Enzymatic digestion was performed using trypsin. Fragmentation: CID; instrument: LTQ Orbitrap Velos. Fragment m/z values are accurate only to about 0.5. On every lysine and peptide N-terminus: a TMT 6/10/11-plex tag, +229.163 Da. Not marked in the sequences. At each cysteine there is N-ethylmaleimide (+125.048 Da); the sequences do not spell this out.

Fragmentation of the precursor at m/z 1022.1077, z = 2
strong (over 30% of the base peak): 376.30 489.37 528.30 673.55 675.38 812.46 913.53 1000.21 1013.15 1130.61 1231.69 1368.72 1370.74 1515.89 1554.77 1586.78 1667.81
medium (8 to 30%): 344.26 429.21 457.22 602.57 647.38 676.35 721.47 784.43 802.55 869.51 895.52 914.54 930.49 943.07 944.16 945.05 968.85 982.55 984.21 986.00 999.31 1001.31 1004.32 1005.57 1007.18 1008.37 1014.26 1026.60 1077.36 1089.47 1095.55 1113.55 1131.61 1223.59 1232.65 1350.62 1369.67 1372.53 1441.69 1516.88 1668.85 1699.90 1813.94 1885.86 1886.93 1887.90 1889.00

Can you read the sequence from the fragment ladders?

From precursor m/z 1022.1077 and charge 2+, the neutral mass comes to 2042.201 Da.

y ladder (C-terminus first), start = water + proton (19.018):
y1 376.30: +357.28 = K(+229.16)
y2 489.37: +113.07 = L/I
y3 602.57: +113.20 = L/I
y4 673.55: +70.98 = A
y5 802.55: +129.00 = E
y6 930.49: +127.94 = Q
y8 1130.61: +200.12 = a mass that would fit A + E, or L/I + S, or T + V
y9 1231.69: +101.08 = T
y10 1368.72: +137.03 = H
y11 1515.89: +147.17 = F
y12 1586.78: +70.89 = A
y13 1699.90: +113.12 = L/I
From the last y ion to the intact peptide (MH+): 343.31 = N with the terminal +229.16

Reading from the N-terminal end, the b series starts at a proton (1.007):
b1 344.26: +343.25 = N with the terminal +229.16
b2 457.22: +112.96 = L/I
b3 528.30: +71.08 = A
b4 675.38: +147.08 = F
b5 812.46: +137.08 = H
b6 913.53: +101.07 = T
b7 1026.60: +113.07 = L/I
b8 1113.55: +86.95 = S
b10 1370.74: +257.19 = a mass that would fit A + W, or E + Q, or R + T
b11 1441.69: +70.95 = A
b12 1554.77: +113.08 = L/I
b13 1667.81: +113.04 = L/I
Gap between the last b ion and the whole peptide (MH+, less water): 357.39 = K(+229.16)

It matches NLAFHTLSQEALLK, which is 2042.193 Da by calculation. The mass differences alone cannot distinguish L from I.

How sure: high
Explained peaks: [(344.26, "b1"), (376.30, "y1"), (429.21, "a2"), (457.22, "b2"), (489.37, "y2"), (528.30, "b3"), (602.57, "y3"), (647.38, "a4"), (673.55, "y4"), (675.38, "b4"), (676.35, "b4 13C"), (721.47, "b11^2"), (784.43, "a5 or y5-H2O"), (802.55, "y5"), (812.46, "b5"), (895.52, "b6-H2O"), (913.53, "b6"), (914.54, "b6 13C"), (930.49, "y6"), (1013.15, "precursor-H2O^2"), (1026.60, "b7"), (1095.55, "b8-H2O"), (1113.55, "b8"), (1130.61, "y8"), (1131.61, "y8 13C"), (1223.59, "b9-H2O"), (1231.69, "y9"), (1232.65, "y9 13C"), (1368.72, "y10"), (1369.67, "y10 13C"), (1370.74, "b10"), (1441.69, "b11"), (1515.89, "y11"), (1516.88, "y11 13C"), (1554.77, "b12"), (1586.78, "y12"), (1667.81, "b13"), (1668.85, "b13 13C"), (1699.90, "y13")]